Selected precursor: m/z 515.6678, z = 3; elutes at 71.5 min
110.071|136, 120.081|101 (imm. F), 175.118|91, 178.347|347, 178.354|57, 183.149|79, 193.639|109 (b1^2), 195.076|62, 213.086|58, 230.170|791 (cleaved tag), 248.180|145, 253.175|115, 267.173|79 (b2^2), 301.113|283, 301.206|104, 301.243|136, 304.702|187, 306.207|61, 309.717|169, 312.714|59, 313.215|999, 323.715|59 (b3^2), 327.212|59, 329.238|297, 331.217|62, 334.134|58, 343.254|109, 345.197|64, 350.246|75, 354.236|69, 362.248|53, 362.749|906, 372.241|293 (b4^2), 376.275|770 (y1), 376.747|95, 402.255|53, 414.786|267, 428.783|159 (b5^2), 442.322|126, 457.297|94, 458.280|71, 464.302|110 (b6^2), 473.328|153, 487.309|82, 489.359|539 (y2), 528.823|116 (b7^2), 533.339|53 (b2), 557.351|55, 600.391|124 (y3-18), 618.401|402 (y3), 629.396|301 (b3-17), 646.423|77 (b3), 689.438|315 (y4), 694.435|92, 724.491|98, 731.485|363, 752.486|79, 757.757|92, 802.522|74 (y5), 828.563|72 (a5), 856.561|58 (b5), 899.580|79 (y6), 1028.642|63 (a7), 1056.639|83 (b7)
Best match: [+229.1629]-RFIPLAELK[+229.1629] 0.99
Chemical formula: C68[13C]8H127N15[15N]2O16
Calculated mass: 1543.9856 Da
Intensity explained: 42%
Bond coverage: 8 of 8
Observed mass: 1543.982 Da

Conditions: The study covers Homo sapiens and Mus musculus. Experimental condition: material: patient-derived xenograft tumor; clinical group: ER-positive breast cancer; fraction: 04. Peptides were produced with trypsin as the protease. The spectra come from LTQ Orbitrap, and fragmentation was by HCD.